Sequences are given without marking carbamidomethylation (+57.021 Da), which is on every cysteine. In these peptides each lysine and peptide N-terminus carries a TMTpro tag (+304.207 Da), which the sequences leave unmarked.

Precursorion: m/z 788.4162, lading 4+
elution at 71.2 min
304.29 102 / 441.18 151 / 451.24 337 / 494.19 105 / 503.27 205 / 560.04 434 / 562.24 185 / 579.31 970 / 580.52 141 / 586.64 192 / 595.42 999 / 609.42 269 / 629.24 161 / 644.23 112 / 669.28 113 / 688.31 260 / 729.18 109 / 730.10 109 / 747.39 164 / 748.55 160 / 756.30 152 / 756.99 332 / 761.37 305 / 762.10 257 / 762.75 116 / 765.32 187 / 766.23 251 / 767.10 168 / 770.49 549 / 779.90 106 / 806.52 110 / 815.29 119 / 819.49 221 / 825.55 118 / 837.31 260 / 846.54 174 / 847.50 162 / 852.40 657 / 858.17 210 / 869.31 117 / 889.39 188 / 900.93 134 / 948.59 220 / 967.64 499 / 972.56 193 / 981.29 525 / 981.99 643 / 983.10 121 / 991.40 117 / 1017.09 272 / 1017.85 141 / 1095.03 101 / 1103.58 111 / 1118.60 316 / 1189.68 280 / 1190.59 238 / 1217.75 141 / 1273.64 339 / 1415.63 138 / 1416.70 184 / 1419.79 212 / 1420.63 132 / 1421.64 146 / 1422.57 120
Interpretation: not identified

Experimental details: Origin (species): Mus musculus. Recorded for this sample: material: liver; mixed channels: liver from 8 mouse strains (129S1/SvImJ, A/J, C57BL/6J, CAST/EiJ, NOD/ShiLtJ, NZO/HlLtJ, PWK/PhJ, WSB/EiJ). The digest was prepared with trypsin. Note that the data were acquired on Orbitrap Eclipse with CID fragmentation. MS2 resolution: low (0.5 m/z tolerance).